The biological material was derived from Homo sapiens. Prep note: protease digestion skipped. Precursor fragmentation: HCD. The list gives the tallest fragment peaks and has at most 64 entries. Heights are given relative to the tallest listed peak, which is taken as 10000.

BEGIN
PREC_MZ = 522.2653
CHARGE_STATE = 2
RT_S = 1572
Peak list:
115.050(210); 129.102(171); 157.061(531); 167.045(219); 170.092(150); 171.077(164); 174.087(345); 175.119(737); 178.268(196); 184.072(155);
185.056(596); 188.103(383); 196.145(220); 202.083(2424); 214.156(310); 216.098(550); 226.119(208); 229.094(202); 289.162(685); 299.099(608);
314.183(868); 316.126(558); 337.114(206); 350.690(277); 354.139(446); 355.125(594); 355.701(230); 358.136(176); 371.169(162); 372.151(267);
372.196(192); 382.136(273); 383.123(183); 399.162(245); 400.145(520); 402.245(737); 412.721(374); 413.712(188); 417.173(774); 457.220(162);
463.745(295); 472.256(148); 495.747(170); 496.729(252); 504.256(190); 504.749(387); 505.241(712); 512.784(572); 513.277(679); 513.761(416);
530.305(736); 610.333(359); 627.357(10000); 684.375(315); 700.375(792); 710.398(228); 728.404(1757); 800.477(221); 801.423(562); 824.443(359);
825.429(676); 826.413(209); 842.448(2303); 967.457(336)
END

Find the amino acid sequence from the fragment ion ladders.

Precursor at m/z 522.2653 and 2+, hence neutral mass 1042.516 Da.

y ions in order from the C-terminus, measured from water plus a proton (19.018):
y1 175.119: +156.101 = R
y2 289.162: +114.043 = N
y3 402.245: +113.083 = L/I
y4 530.305: +128.060 = Q
y5 627.357: +97.052 = P
y6 728.404: +101.047 = T
y7 842.448: +114.044 = N
What remains between the final y ion and the whole peptide (MH+)? 201.08 = tentatively N + S, order unknown

b ions read from the N-terminal end; the starting point is a proton (1.007):
b2 202.083: +201.076 = tentatively N + S, order unknown
b3 316.126: +114.043 = N
b4 417.173: +101.047 = T

Reading, N- to C-terminus: {201.076}NTPQLNR (unresolved stretches are given as masses). L stands for leucine or isoleucine, which have the same mass.

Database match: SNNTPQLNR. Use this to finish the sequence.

201.076 = SN (calculated 201.075)
Whole peptide: calculated 1042.516 Da, measured 1042.516.

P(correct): 99%
Explained peaks:
mz,ion
174.087,a(2)
175.119,y(1)
184.072,b(2)-H2O
185.056,b(2)-NH3
188.103,internal NT-CO
202.083,b(2)
216.098,internal NT
226.119,internal PQ
229.094,internal NN
289.162,y(2)
299.099,b(3)-NH3
314.183,y(5)++
316.126,b(3)
355.701,y(6)-H2O++
399.162,b(4)-H2O
400.145,b(4)-NH3
402.245,y(3)
412.721,y(7)-H2O++
417.173,b(4)
513.277,y(4)-NH3
530.305,y(4)
610.333,y(5)-NH3
627.357,y(5)
710.398,y(6)-H2O
728.404,y(6)
824.443,y(7)-H2O
825.429,y(7)-NH3
842.448,y(7)